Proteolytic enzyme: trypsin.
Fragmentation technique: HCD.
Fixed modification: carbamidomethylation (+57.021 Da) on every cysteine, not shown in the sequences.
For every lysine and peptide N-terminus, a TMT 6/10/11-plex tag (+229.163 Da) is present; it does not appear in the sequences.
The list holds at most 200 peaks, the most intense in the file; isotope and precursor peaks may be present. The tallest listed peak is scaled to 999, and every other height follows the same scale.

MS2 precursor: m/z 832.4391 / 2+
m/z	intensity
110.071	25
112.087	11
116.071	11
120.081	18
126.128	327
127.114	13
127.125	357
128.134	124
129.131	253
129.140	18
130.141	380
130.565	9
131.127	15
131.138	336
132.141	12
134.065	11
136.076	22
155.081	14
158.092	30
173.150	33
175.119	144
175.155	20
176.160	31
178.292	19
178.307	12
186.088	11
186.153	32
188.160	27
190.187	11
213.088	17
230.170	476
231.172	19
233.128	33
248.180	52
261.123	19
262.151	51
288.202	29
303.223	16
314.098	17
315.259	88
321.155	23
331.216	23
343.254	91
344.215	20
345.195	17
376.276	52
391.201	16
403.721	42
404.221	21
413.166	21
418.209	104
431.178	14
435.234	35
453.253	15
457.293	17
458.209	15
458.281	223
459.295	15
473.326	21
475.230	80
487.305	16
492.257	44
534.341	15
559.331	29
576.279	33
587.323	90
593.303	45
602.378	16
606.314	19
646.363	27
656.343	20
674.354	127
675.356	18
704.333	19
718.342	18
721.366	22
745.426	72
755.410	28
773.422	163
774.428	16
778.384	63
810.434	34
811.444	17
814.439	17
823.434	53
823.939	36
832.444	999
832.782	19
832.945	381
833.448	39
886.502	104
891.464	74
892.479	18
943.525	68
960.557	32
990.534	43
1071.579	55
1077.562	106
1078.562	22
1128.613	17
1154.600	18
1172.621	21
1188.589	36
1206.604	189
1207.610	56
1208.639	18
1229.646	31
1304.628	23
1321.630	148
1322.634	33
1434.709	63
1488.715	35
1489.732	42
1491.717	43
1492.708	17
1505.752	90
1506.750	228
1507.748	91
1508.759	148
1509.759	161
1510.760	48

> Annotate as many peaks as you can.
* 112.09 = Imm-R-17
* 126.13 = reporter ion
* 127.13 = reporter ion
* 128.13 = reporter ion
* 129.13 = reporter ion
* 129.14 = reporter ion
* 130.14 = reporter ion
* 131.14 = reporter ion
* 132.14 = reporter ion iso1
* 136.08 = Imm-Y
* 155.08 = int(GP)
* 158.09 = y1-17
* 175.12 = y1
* 186.09 = int(GQ)
* 230.17 = whole tag
* 231.17 = whole tag iso1
* 233.13 = int(PY-28)
* 261.12 = int(PY)
* 315.26 = a1
* 321.16 = y2-17
* 343.25 = b1
* 418.21 = y3-17
* 431.18 = int(DESV)
* 435.23 = y3
* 458.28 = b2
* 475.23 = y4-17
* 492.26 = y4
* 559.33 = a3
* 576.28 = y5-17
* 587.32 = b3
* 593.30 = y5
* 646.36 = a4
* 656.34 = b4-18
* 674.35 = b4
* 675.36 = b4 iso1
* 704.33 = y6-17
* 721.37 = y6
* 745.43 = a5
* 755.41 = b5-18
* 773.42 = b5
* 774.43 = b5 iso1
* 778.38 = y7
* 823.43 = parent-18^2
* 823.94 = parent-18^2 iso1
* 832.44 = parent^2
* 832.95 = parent^2 iso1
* 833.45 = parent^2 iso2
* 886.50 = b6
* 891.46 = y8
* 943.53 = b7
* 990.53 = y9
* 1071.58 = b8
* 1077.56 = y10
* 1078.56 = y10 iso1
* 1172.62 = b9
* 1188.59 = y11-18
* 1206.60 = y11
* 1207.61 = y11 iso1
* 1229.65 = b10
* 1321.63 = y12
* 1322.63 = y12 iso1

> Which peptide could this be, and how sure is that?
{"LDESVLGQTGPYR": 0.90}

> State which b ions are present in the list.
b1, b2, b3, b4, b5, b6, b7, b8, b9 and b10.